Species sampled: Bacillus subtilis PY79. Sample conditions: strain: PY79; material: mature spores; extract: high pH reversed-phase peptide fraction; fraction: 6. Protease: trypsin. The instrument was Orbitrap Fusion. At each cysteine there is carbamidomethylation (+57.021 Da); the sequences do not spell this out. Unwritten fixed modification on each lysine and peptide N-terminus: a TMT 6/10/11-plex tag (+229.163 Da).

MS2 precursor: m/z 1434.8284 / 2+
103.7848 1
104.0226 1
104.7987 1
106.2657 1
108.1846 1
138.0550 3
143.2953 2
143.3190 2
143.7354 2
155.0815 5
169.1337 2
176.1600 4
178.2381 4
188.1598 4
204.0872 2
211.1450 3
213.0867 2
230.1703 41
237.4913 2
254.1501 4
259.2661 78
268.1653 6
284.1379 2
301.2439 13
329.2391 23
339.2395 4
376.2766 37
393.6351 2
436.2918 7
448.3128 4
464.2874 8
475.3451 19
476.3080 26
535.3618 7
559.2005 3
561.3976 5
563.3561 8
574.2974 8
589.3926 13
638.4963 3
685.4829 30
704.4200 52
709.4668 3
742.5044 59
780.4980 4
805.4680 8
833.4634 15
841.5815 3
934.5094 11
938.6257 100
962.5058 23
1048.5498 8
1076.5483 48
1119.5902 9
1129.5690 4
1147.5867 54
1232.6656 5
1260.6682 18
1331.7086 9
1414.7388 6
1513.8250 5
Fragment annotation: 938.6257 = y7, 742.5044 = y5, 1147.5867 = b8, 704.4200 = b4, 1076.5483 = b7, 230.1703 = intact tag, 376.2766 = y1, 685.4829 = y4, 476.3080 = b2, 329.2391 = b1, 962.5058 = b6, 475.3451 = y2, 1260.6682 = b9, 833.4634 = b5, 301.2439 = a1, 589.3926 = b3, 934.5094 = a6, 1119.5902 = a8, 1331.7086 = b10, 1048.5498 = a7, 464.2874 = int PVGPL, 563.3561 = int PVGPLV, 805.4680 = a5, 1414.7388 = b11-H2O, 268.1653 = int GIP, 155.0815 = int GP, 561.3976 = a3, 1513.8250 = b12-H2O, 254.1501 = int PVG, 1129.5690 = b8-H2O, 448.3128 = a2, 211.1450 = int IP
Interpretation: VFLDEENAIATVQTGIPVGPLVK
Conf.: 0.99
Modifications: only the fixed ones; Elemental formula: C126[13C]8H220N28[15N]2O38; Theoretical neutral mass: 2867.6414 Da; Precursor mass error: +0.3 ppm; Intensity explained: 80%; Cleavages seen: 15 of 22; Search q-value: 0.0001; Protein: Uncharacterized FAD-linked oxidoreductase YvdP (yvdP, O06997); Position in protein: 89-111